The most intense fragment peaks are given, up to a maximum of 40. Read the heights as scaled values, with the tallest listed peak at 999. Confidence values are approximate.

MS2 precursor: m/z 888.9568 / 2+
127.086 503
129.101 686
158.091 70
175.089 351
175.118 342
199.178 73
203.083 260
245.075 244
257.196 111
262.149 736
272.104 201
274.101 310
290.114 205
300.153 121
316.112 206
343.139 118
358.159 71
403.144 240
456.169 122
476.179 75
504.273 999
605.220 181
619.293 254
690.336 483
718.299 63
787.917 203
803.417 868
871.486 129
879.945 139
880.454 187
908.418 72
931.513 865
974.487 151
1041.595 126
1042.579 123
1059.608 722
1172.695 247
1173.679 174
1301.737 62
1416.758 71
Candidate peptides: {"AMSADEIKKLADLESR": "secure, 99%"}
Mods: none | Formula: C74H129N21O27S | Theoretical neutral mass: 1775.9087 Da | Intensity explained: 84% | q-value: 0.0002 | Protein: Large ribosomal subunit protein uL10 (rplJ, P41103) | Location: 114-129 | Taxon: Streptomyces coelicolor | Neutral mass: 1775.899 Da | Order not shown by the fragments: A1-M2, L13-E14
Peak identities:
y1+	175.118
y2+	262.149
y4+	504.273
y5+	619.293
y6+	690.336
y7+	803.417
y8+	931.513
y9+	1059.608
y10+	1172.695
y11+	1301.737
y12+	1416.758
y14++	787.917
b2+	203.083
b3+	290.114
b5+	476.179
b6+	605.220
b7+	718.299
b9+	974.487
y1-NH3+	158.091
y9-H2O+	1041.595
y9-NH3+	1042.579
b3-H2O+	272.104
b4-H2O+	343.139
a2+	175.089
parent-H2O++	879.945
parent-NH3++	880.454
DE internal	245.075
KK internal	257.196
SAD internal	274.101
LAD internal	300.153
ADE internal	316.112
DEI internal	358.159
SADE internal	403.144

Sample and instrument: The sample analysed here came from Streptomyces coelicolor A3(2). The sample: strain: A3(2); material: 70S ribosome fraction; genotype: wild type; treatment: untreated. enzyme=trypsin. How were the spectra acquired? On Q Exactive, using HCD.